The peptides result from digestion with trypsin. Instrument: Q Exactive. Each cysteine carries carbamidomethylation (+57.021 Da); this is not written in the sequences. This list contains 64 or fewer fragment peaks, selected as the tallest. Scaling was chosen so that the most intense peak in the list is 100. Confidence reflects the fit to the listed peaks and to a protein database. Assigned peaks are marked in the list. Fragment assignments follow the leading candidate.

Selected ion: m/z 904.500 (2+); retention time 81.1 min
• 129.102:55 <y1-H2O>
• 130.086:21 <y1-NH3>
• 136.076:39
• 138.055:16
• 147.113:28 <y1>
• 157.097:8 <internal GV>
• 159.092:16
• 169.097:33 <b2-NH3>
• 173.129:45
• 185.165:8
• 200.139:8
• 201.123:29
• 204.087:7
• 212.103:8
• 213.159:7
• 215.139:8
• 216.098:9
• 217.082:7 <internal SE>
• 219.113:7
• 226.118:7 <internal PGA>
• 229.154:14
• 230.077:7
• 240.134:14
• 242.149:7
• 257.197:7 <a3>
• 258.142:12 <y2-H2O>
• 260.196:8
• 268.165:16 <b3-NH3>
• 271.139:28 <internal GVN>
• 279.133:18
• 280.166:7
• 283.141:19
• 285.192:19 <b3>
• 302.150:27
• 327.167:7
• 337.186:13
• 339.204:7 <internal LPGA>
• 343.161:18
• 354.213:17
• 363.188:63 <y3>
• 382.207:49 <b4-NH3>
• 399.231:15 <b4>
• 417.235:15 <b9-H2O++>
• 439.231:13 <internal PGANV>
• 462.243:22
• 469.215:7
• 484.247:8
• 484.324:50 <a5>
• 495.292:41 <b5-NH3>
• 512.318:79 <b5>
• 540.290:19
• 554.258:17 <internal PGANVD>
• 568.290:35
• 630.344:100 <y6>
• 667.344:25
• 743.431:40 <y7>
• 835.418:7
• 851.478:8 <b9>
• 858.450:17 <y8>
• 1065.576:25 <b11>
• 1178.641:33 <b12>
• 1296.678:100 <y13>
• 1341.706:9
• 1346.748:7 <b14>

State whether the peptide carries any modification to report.
No, there is none to report.

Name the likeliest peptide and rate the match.
#1 KGVNLPGANVDLPAVSEK, probability 0.99

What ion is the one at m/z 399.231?
The peak at m/z 399.231 comes from b4, that is, the first 4 residues (KGVN), charge 1+.

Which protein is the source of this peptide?
Pyruvate kinase (pkmb, A0A8M2BA79), residues 262 to 279.

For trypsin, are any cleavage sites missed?
The enzyme failed to cut after K1, giving a count of 1.